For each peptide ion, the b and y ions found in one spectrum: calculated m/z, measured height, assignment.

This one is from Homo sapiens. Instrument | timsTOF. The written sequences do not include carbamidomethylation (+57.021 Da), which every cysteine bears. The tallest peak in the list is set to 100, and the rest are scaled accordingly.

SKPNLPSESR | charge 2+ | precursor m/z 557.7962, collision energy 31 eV
262.151 [26] [y2]  391.194 [18] [y3]  478.226 [17] [y4]
540.314 [10] [b5]  575.278 [81] [y5]  688.362 [28] [y6]
802.405 [25] [y7]  853.441 [8] [b8]  899.458 [100] [y8]

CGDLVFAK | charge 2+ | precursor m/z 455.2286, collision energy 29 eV
218.059 [28] [b2]  218.150 [30] [y2]  333.086 [51] [b3]
365.218 [100] [y3]  446.170 [26] [b4]  464.287 [18] [y4]
545.239 [26] [b5]  577.371 [12] [y5]  692.307 [15] [b6]
692.398 [64] [y6]  749.419 [55] [y7]

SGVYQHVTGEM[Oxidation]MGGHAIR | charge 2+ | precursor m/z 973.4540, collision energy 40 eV
359.240 [30] [y3]  535.251 [74] [b5]  672.310 [59] [b6]
741.382 [36] [y7]  771.378 [42] [b7]  872.426 [100] [b8]
888.418 [46] [y8]  1058.490 [57] [b10]  1074.482 [50] [y10]
1175.530 [43] [y11]

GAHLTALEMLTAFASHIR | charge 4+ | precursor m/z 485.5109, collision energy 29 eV
365.703 [61] [y6^2+]  379.209 [50] [b4]  425.262 [44] [y3]
512.294 [57] [y4]  519.276 [93] [b10^2+]  551.294 [100] [b6]
583.331 [100] [y5]  638.329 [38] [y11^2+]  664.378 [46] [b7]
714.371 [68] [b14^2+]  730.390 [69] [y13^2+]  730.399 [84] [y6]
793.420 [84] [b8]  801.437 [57] [y7]  902.484 [79] [y8]
1015.568 [44] [y9]

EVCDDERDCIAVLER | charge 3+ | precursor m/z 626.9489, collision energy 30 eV
229.118 [32] [b2]  304.162 [21] [y2]  417.246 [12] [y3]
510.190 [12] [b8^2+]  516.314 [22] [y4]  566.301 [34] [y9^2+]
587.351 [21] [y5]  590.206 [24] [b9^2+]  630.822 [100] [y10^2+]
688.335 [44] [y11^2+]  700.435 [9] [y6]  745.849 [25] [y12^2+]
748.245 [14] [b6]  825.864 [55] [y13^2+]  860.466 [21] [y7]
975.493 [17] [y8]  1179.404 [26] [b9]

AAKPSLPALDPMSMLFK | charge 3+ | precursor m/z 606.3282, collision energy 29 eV
368.721 [35] [b8^2+]  427.219 [84] [y7^2+]  531.303 [52] [b11^2+]
538.306 [55] [y4]  568.345 [46] [b6]  625.338 [25] [y5]
736.435 [100] [b8]  756.378 [33] [y6]  853.431 [45] [y7]
968.458 [33] [y8]  1081.542 [36] [y9]

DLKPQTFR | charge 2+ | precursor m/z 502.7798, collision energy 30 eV
357.213 [52] [b3]  423.235 [23] [y3]  454.266 [23] [b4]
551.294 [30] [y4]  582.325 [20] [b5]  648.346 [100] [y5]
776.441 [29] [y6]  830.441 [26] [b7]

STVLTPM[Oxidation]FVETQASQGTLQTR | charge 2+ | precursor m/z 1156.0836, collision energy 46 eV
288.155 [96] [b3]  401.239 [94] [b4]  404.225 [90] [y3]
502.287 [86] [b5]  675.378 [82] [y6]  961.506 [85] [y9]
1089.565 [73] [y10]  1121.555 [100] [b10]  1319.655 [47] [y12]
1350.661 [85] [b12]

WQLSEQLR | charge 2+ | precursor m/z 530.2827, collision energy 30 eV
288.203 [10] [y2]  315.145 [14] [b2]  416.262 [14] [y3]
428.229 [9] [b3]  545.304 [29] [y4]  632.336 [21] [y5]
745.420 [100] [y6]  873.479 [37] [y7]  885.446 [5] [b7]

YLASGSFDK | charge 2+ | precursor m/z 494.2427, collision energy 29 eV
277.155 [7] [b2]  348.192 [6] [b3]  409.208 [6] [y3]
492.245 [3] [b5]  496.240 [9] [y4]  553.262 [5] [y5]
640.294 [10] [y6]  711.331 [100] [y7]  824.415 [10] [y8]

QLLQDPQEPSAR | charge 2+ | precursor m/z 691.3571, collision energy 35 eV
242.150 [38] [b2]  355.234 [44] [b3]  430.241 [46] [y4]
483.293 [33] [b4]  559.283 [27] [y5]  598.320 [23] [b5]
687.342 [30] [y6]  695.372 [14] [b6]  784.395 [100] [y7]
823.431 [16] [b7]  899.422 [36] [y8]  952.473 [25] [b8]
1027.480 [34] [y9]  1049.526 [16] [b9]  1140.564 [15] [y10]
1207.595 [15] [b11]  1253.648 [18] [y11]

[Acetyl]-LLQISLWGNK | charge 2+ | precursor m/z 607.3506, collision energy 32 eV
261.156 [41] [y2]  269.186 [34] [b2]  318.177 [48] [y3]
397.245 [44] [b3]  504.257 [44] [y4]  510.329 [33] [b4]
597.361 [26] [b5]  617.341 [19] [y5]  704.373 [86] [y6]
817.457 [100] [y7]  896.524 [19] [b7]  945.515 [33] [y8]
1058.599 [23] [y9]

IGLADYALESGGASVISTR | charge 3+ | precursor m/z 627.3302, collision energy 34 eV
276.167 [15] [y2]  284.197 [9] [b3]  355.234 [8] [b4]
363.199 [13] [y3]  470.261 [26] [b5]  476.283 [91] [y4]
532.273 [8] [y11^2+]  575.351 [80] [y5]  588.815 [14] [y12^2+]
633.324 [26] [b6]  662.383 [100] [y6]  704.361 [87] [b7]
733.420 [6] [y7]  763.378 [13] [y15^2+]  790.442 [16] [y8]
817.445 [10] [b8]  847.463 [62] [y9]  934.495 [58] [y10]
946.488 [18] [b9]  1033.520 [9] [b10]  1063.538 [38] [y11]
1090.542 [18] [b11]  1147.563 [8] [b12]  1176.622 [9] [y12]
1218.600 [11] [b13]  1247.659 [17] [y13]  1305.632 [5] [b14]

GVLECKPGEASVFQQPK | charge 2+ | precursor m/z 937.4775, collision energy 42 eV
399.224 [86] [b4]  687.349 [70] [b6]  746.420 [100] [y6]
1187.605 [74] [y11]  1315.700 [57] [y12]  1502.731 [46] [b14]